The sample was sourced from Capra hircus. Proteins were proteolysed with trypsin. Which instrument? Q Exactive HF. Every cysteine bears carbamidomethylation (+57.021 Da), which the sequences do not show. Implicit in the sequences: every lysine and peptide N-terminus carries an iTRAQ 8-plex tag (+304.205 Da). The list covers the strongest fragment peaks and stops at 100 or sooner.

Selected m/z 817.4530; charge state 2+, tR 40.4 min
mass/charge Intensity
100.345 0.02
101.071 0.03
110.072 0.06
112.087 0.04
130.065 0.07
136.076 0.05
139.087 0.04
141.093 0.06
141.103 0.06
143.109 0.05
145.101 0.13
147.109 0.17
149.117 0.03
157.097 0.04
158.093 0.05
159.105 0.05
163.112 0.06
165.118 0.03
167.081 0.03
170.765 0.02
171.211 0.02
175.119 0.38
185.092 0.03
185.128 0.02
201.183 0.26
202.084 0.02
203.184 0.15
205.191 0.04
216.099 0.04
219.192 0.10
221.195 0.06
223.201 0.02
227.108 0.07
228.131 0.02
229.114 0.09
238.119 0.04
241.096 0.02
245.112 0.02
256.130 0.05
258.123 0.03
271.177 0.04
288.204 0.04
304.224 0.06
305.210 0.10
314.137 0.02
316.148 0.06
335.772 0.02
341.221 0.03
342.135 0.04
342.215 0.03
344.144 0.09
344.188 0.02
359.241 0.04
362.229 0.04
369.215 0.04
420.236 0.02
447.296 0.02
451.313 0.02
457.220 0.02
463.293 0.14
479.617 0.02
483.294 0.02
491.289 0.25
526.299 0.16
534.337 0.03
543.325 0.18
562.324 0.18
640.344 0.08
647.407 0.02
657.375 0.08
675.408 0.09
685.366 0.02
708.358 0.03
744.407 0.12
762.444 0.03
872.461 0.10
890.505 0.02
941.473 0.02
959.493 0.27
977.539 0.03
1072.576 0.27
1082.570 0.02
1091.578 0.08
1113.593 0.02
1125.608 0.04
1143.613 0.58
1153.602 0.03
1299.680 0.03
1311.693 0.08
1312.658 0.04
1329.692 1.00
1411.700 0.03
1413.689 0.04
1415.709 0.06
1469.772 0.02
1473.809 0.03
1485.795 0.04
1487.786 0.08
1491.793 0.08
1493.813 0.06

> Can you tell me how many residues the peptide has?
Residue count: 12.

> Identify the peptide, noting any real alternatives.
WALSQSNPSALR, firm, 99%

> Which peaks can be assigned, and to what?
ion	m/z
y1 +R	175.119
y2 +L	288.204
y3 +A	359.241
y5 +PS	543.325
y6 +N	657.375
y7 +S	744.407
y8 +Q	872.461
y9 +S	959.493
y10 +L	1072.576
y11 +A	1143.613
b1 +W	491.289
b2 +A	562.324
b3 +L	675.408
b4 +S	762.444
b5 +Q	890.505
b6 +S	977.539
b7 +N	1091.578
y1-NH3	158.093
y2-NH3	271.177
y3-NH3	342.215
y5-NH3	526.299
y6-NH3	640.344
y9-H2O	941.473
y11-H2O	1125.608
a1	463.293
a2	534.337
PS-CO internal	157.097
PS-H2O internal	167.081
PS internal	185.092
AL internal	185.128
SN internal	202.084
SQ internal	216.099
PSA-H2O internal	238.119
PSA internal	256.130
PSAL internal	369.215
Imm-Q	101.071
Imm-R-NH3	112.087

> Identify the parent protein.
Transitional endoplasmic reticulum ATPase (A0A8C2QVM3), residues 1039 to 1050 (not unique: other genes encoding it, 6).

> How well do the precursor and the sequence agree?
The theoretical m/z is 817.4518, which gives an error of +1.5 ppm.

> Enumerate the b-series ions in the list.
b1, b2, b3, b4, b5, b6 and b7.

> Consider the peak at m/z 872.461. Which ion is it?
m/z 872.461 is due to y8, that is, the last 8 residues (QSNPSALR), charge 1+.